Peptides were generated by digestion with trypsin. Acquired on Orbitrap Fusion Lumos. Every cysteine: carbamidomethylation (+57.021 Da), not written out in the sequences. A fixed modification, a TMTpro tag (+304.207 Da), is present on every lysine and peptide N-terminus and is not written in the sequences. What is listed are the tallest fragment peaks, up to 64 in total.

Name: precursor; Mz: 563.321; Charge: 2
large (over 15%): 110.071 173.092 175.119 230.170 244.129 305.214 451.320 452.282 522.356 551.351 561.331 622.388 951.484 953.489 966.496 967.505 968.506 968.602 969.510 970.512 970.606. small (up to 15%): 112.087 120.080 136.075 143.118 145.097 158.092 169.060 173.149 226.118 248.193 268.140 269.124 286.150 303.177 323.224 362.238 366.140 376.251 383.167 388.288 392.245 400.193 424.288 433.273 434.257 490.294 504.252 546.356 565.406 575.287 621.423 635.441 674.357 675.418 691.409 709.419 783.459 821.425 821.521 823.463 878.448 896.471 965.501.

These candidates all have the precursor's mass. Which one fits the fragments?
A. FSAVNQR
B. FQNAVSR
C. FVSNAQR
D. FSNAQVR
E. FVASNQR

Select E (FVASNQR). The number of matched b and y ions is 6 for A, 3 for B, 7 for C, 3 for D and 10 for E.

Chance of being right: 0.99
Peak assignments:
- 112.087: Imm-R-NH3
- 120.080: Imm-F
- 158.092: y1-NH3
- 175.119: y1
- 286.150: y2-NH3
- 303.177: y2
- 305.214: tag ion
- 400.193: y3-NH3
- 424.288: a1
- 452.282: b1
- 504.252: y4
- 551.351: b2
- 575.287: y5
- 622.388: b3
- 674.357: y6
- 691.409: b4-H2O
- 709.419: b4
- 823.463: b5